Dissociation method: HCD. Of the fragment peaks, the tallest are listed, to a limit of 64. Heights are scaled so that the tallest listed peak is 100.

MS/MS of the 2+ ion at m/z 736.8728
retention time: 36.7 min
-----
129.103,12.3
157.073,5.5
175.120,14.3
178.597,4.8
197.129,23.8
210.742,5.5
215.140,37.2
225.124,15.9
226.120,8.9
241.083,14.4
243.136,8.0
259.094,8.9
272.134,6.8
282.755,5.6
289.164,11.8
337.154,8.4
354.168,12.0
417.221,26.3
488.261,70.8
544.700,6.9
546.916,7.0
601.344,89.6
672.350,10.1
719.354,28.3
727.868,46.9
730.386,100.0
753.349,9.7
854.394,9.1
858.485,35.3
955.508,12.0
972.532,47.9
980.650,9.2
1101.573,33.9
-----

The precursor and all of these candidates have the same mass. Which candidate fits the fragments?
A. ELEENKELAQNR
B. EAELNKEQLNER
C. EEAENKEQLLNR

A, sequence ELEENKELAQNR. How many b and y ions does each candidate match? 11 for A, 2 for B and 4 for C.

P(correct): 99%
Ions assigned: 175.120 (y1) | 215.140 (a2) | 225.124 (b2-H2O) | 241.083 (EE-H2O internal) | 243.136 (b2) | 259.094 (EE internal) | 272.134 (y2-NH3) | 289.164 (y2) | 354.168 (b3-H2O) | 417.221 (y3) | 488.261 (y4) | 601.344 (y5) | 672.350 (y11++) | 727.868 (precursor-H2O++) | 730.386 (y6) | 854.394 (b7-H2O) | 858.485 (y7) | 955.508 (y8-NH3) | 972.532 (y8) | 1101.573 (y9)